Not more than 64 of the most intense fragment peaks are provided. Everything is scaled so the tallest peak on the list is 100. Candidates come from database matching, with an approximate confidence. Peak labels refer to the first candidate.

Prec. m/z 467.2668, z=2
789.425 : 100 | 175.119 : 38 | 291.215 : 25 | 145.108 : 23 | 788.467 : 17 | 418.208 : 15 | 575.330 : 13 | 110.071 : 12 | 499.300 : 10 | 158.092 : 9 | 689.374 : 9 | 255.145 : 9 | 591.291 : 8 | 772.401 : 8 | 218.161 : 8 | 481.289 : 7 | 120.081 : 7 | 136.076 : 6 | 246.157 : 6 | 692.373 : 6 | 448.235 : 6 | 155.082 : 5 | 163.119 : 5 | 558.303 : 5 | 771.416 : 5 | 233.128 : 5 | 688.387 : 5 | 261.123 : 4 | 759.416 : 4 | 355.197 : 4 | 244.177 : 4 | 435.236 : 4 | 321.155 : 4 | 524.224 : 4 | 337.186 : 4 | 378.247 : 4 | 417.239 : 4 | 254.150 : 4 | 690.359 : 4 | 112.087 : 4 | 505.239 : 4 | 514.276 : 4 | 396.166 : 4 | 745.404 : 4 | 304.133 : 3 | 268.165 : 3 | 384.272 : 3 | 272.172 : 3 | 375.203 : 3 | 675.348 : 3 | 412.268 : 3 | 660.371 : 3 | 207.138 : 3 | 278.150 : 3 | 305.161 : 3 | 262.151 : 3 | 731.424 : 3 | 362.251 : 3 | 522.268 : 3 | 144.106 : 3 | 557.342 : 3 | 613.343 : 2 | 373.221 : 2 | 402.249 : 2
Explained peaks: 175.119 [y1 +R] | 272.172 [y2 +P] | 373.221 [y3 +T] | 557.342 [y5 +AI] | 688.387 [y6 +M] | 246.157 [b1 +(+144.10)-T] | 448.235 [b3 +MA] | 759.416 [b6 +ITP] | 158.092 [y1-NH3] | 255.145 [y2-NH3] | 218.161 [a1] | 731.424 [a6] | 112.087 [imm. R-NH3] | 145.108 [intact tag]
Hits: {"(+144.10)-TMAITPR": 0.90}
Mods: an iTRAQ 4-plex tag on the N-terminus | Molecular formula: C37[13C]3H72N11[15N]O11S | Error: -4.8 ppm | Species: Mus musculus

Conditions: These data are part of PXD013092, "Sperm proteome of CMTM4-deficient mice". Sample species: Mus musculus. Recorded for this sample: material: sperm; itraq mix: Cmtm4 knockout and wild type. The protease used was trypsin. Spectrometer: Q Exactive.